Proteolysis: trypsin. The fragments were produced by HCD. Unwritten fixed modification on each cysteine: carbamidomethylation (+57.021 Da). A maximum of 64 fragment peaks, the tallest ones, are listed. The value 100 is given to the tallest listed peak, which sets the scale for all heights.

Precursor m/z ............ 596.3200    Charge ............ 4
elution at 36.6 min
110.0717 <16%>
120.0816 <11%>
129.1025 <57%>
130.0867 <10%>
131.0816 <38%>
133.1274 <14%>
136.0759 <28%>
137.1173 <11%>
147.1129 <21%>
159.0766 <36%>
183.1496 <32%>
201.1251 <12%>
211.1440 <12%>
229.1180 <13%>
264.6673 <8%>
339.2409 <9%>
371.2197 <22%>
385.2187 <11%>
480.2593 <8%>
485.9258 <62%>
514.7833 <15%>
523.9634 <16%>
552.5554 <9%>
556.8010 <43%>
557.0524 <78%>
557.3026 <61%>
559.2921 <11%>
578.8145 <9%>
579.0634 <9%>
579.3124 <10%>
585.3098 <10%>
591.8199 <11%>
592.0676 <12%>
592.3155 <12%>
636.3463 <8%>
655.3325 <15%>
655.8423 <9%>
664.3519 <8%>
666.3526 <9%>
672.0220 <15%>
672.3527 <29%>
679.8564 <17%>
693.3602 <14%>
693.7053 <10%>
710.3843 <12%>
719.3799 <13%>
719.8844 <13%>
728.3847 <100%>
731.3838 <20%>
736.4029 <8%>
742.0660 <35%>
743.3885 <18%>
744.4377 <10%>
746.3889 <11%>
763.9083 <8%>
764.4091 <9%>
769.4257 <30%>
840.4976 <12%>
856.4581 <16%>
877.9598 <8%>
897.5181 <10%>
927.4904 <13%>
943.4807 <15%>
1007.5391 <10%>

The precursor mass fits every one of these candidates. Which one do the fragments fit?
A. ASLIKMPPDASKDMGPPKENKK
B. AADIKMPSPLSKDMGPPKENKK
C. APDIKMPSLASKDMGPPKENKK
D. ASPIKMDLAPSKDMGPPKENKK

The peptide is ASPIKMDLAPSKDMGPPKENKK (D).

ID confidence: 99%
What each peak is:
147.1129  y1
840.4976  y7
897.5181  y8
514.7833  y9++
636.3463  y11++
679.8564  y12++
728.3847  y13++
485.9258  y13+++
763.9083  y14++
877.9598  y16++
943.4807  y17++
1007.5391  y18++
672.0220  y18+++
742.0660  y20+++
556.8010  y20++++
159.0766  b2
856.4581  b8
927.4904  b9
129.1025  y1-H2O
130.0867  y1-NH3
719.3799  y13-H2O++
131.0816  a2
591.8199  p-H2O++++
592.0676  p-NH3++++
183.1496  PI-CO internal
201.1251  DL-CO internal
211.1440  PI internal
229.1180  DL internal
339.2409  PIK internal
585.3098  PIKMD internal
557.0524  y20++++ 13C
557.3026  y20++++ 13C2
592.3155  p-NH3++++ 13C
672.3527  y18+++ 13C
719.8844  y13-H2O++ 13C
764.4091  y14++ 13C